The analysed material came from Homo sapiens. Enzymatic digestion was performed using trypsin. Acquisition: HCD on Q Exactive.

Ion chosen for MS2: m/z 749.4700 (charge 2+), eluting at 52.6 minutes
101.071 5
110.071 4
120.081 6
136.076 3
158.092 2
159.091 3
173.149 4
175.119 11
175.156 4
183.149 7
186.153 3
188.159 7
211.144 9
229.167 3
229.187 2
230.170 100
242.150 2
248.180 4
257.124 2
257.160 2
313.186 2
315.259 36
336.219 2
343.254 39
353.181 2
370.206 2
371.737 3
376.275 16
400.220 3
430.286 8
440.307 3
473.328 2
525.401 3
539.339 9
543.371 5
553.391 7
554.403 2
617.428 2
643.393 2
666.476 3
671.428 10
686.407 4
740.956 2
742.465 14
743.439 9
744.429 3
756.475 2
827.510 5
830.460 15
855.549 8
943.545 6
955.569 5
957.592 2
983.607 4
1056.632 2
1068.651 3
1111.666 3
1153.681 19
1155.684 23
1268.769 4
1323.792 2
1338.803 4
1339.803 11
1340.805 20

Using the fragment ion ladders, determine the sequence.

The 2+ precursor ion, m/z 749.4700, has neutral mass 1496.925 Da.

Reading from the C-terminal end, the y series starts at water plus a proton (19.018):
y1 175.119: +156.101 = R
y ion 643.393: +468.274 = a gap of unknown composition
y ion 756.475: +113.082 = L/I
y ion 827.510: +71.035 = A
y ion 955.569: +128.059 = Q
y ion 1068.651: +113.082 = L/I
y ion 1155.684: +87.033 = S
The gap from the last y ion to the whole peptide (MH+) is 342.25, which corresponds to L/I with the terminal +229.16

The b ions, taken from the N-terminus, build up from a proton (1.007):
b1 343.254: +342.247 = L/I with the terminal +229.16
b2 430.286: +87.032 = S
b3 543.371: +113.085 = L/I
b4 671.428: +128.057 = Q
b5 742.465: +71.037 = A
b6 855.549: +113.084 = L/I
b7 983.607: +128.058 = Q
b8 1111.666: +128.059 = Q
Interval from the last b ion to the full peptide (MH+ less H2O): 368.26 = a gap of unknown composition

Across the two ladders, b 1111.666 to the complement of y 175.119: 212.16 = a gap (could be L/I + V, in either order)

These singly charged ions give only part of the sequence: (tmt)-LSLQALQQ[212.16 Da]R. Read L as L or I.

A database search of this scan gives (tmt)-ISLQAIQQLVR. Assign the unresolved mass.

212.16: LV, 212.152 by calculation
Whole peptide: calculated 1496.924 Da, measured 1496.925.

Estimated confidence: 0.99
Assignments:
m/z 101.071: imm(Q)
m/z 158.092: y1-NH3
m/z 175.119: y1
m/z 230.170: intact tag
m/z 257.160: y2-NH3
m/z 313.186: internal LQA
m/z 315.259: a1
m/z 343.254: b1
m/z 370.206: internal IQQ
m/z 400.220: internal SLQA
m/z 430.286: b2
m/z 543.371: b3
m/z 643.393: y5
m/z 671.428: b4
m/z 740.956: parent-NH3++
m/z 742.465: b5
m/z 756.475: y6
m/z 827.510: y7
m/z 855.549: b6
m/z 955.569: y8
m/z 983.607: b7
m/z 1068.651: y9
m/z 1111.666: b8
m/z 1155.684: y10